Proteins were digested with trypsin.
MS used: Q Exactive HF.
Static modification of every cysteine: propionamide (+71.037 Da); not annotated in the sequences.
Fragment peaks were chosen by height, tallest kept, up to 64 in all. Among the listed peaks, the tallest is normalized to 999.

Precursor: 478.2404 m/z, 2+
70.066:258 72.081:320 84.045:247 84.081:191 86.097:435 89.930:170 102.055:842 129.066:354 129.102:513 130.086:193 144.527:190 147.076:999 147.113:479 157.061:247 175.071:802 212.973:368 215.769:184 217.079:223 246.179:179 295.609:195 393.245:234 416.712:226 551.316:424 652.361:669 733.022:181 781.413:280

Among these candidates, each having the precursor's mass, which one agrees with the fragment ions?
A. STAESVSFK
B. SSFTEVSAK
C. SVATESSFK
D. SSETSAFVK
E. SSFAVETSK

Option D: SSETSAFVK. Ion matches (b and y): 1 for A, 3 for B, 1 for C, 7 for D and 3 for E.

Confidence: almost certain
Ions assigned:
72.081,Imm-V
84.045,Imm-E-18
84.081,Imm-K-17
102.055,Imm-E
129.102,y1-18
130.086,y1-17
147.076,a2
147.113,y1
157.061,b2-18
175.071,b2
217.079,int SE
246.179,y2
393.245,y3
551.316,y5
652.361,y6
781.413,y7